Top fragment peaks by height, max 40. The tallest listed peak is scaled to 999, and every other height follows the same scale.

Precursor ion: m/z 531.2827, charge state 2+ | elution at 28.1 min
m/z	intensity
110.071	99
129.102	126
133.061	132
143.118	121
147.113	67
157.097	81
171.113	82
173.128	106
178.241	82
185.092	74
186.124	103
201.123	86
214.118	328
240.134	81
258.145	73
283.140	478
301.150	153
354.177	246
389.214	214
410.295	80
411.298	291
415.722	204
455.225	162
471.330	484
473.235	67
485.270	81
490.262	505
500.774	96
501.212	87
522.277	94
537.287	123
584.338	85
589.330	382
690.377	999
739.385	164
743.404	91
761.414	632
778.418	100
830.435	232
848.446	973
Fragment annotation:
mz,ion
147.113,y1 +K
389.214,y4 +GGQ
490.262,y5 +T
589.330,y6 +V
690.377,y7 +T
761.414,y8 +A
848.446,y9 +S
214.118,b2 +(carb)-GL
301.150,b3 +S
473.235,b5 +AT
129.102,y1-H2O
258.145,y2-NH3
743.404,y8-H2O
830.435,y9-H2O
415.722,y9-H2O^2
283.140,b3-H2O
354.177,b4-H2O
455.225,b5-H2O
186.124,a2
522.277,precursor-H2O^2
173.128,int(LS-CO)
201.123,int(LS)
Best match: (carb)-GLSATVTGGQK (prob. 0.90)
Chemical formula: C43H76N14O17
Calculated monoisotopic mass: 1060.5513 Da
Share of listed intensity explained: 73%
Cleavages seen: 7 of 10
From protein: Myelin proteolipid protein (PLP1, P60201)
Protein's organism: Homo sapiens
Residues the ladder does not order: G1-L2, G8-Q10

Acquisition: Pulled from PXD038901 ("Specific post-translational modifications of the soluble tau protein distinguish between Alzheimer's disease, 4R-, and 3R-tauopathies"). Species of origin: Homo sapiens. The sample: material: post mortem brain cortex. Peptides were generated by digestion with trypsin. These are HCD spectra acquired on Orbitrap Fusion Lumos.